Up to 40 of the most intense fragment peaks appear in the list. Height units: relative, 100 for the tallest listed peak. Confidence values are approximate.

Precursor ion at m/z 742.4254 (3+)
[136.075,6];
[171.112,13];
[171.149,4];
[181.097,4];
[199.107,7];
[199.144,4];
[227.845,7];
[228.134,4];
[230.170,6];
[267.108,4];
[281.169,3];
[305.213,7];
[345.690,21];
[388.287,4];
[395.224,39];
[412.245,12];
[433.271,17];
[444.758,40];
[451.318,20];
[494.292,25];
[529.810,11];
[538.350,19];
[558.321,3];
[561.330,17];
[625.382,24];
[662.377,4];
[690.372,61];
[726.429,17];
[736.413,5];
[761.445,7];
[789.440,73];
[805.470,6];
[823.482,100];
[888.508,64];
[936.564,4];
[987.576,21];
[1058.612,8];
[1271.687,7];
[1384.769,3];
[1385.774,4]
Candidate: [TMTpro]-QQEVVVAGSSLPTSSK[TMTpro]
Confidence in the match: near certain, 99%
PTMs: a TMTpro tag on the N-terminus and a TMTpro tag on K16
Molecular formula: C84[13C]14H167N21[15N]4O32
Calculated mass: 2224.2560 Da
Precursor error: -0.7 ppm
Intensity explained: 76%
Protein match: Golgi resident protein GCP60 (ACBD3, Q9H3P7)
Taxon: Homo sapiens
Order not shown by the fragments: G8-S10
Fragment ions: 171.112 [int(VA)], 171.149 [int(VV-CO)], 181.097 [int(PT-H2O)], 199.107 [int(PT)], 199.144 [int(VV)], 228.134 [int(VAG)], 305.213 [intact tag], 412.245 [y5 2+], 433.271 [b1], 451.318 [y1], 538.350 [y2], 561.330 [b2], 625.382 [y3], 662.377 [a3], 690.372 [b3], 726.429 [y4], 736.413 [prec-H2O 3+], 761.445 [a4], 789.440 [b4], 805.470 [y5-H2O], 823.482 [y5], 888.508 [b5], 936.564 [y6], 987.576 [b6], 1058.612 [b7], 1271.687 [b10-H2O], 1384.769 [b11-H2O], 1385.774 [b11-H2O isotope]

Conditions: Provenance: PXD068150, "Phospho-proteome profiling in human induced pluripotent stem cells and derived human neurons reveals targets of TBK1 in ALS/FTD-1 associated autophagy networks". The biological material was derived from Homo sapiens. Conditions of this sample: method: TMTpro 18-plex, Orbitrap HCD MS2. The protease here was trypsin. Acquired with HCD fragmentation.